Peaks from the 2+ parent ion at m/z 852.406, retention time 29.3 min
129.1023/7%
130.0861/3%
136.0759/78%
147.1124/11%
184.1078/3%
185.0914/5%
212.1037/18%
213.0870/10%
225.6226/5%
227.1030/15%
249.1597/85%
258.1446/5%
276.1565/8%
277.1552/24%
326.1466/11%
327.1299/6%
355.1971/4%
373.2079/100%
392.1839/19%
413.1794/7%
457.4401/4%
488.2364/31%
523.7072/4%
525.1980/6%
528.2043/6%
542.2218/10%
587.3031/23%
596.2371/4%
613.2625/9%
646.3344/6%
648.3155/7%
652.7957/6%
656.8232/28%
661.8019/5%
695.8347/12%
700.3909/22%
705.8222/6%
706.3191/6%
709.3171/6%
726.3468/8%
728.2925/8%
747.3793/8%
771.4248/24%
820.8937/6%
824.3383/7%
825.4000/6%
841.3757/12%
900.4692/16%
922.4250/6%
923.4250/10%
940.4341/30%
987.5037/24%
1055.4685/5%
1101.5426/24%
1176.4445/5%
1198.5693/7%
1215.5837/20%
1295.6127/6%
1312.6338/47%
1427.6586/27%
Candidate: YIDPNNSEALVDPEK (confidence 0.99)
Calculated monoisotopic mass: 1702.8050 Da
Explained intensity: 81%
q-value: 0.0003
Order not shown by the fragments: Y1-I2
Fragment matches:
129.1023/7% y1-H2O
130.0861/3% y1-NH3
136.0759/78% immonium Y
147.1124/11% y1
184.1078/3% internal PN-CO
185.0914/5% internal DP-CO
212.1037/18% internal PN
213.0870/10% internal DP
225.6226/5% unassigned
227.1030/15% internal PE
249.1597/85% a2
258.1446/5% y2-H2O
276.1565/8% y2
277.1552/24% b2
326.1466/11% internal PNN
327.1299/6% internal DPN
355.1971/4% y3-H2O
373.2079/100% y3
392.1839/19% b3
413.1794/7% internal PNNS
457.4401/4% unassigned
488.2364/31% y4
523.7072/4% unassigned
525.1980/6% unassigned
528.2043/6% unassigned
542.2218/10% internal PNNSE
587.3031/23% y5
596.2371/4% unassigned
613.2625/9% internal PNNSEA
646.3344/6% unassigned
648.3155/7% y12-NH3²⁺
652.7957/6% unassigned
656.8232/28% y12²⁺
661.8019/5% unassigned
695.8347/12% unassigned
700.3909/22% y6
705.8222/6% y13-NH3²⁺
706.3191/6% y13-NH3²⁺ M+1
709.3171/6% unassigned
726.3468/8% unassigned
728.2925/8% unassigned
747.3793/8% unassigned
771.4248/24% y7
820.8937/6% unassigned
824.3383/7% unassigned
825.4000/6% unassigned
841.3757/12% unassigned
900.4692/16% y8
922.4250/6% unassigned
923.4250/10% unassigned
940.4341/30% unassigned
987.5037/24% y9
1055.4685/5% unassigned
1101.5426/24% y10
1176.4445/5% unassigned
1198.5693/7% b11-H2O
1215.5837/20% y11
1295.6127/6% y12-NH3
1312.6338/47% y12
1427.6586/27% y13

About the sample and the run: Cleavage enzyme: trypsin. The instrument was Q Exactive HF, and the fragmentation method was HCD.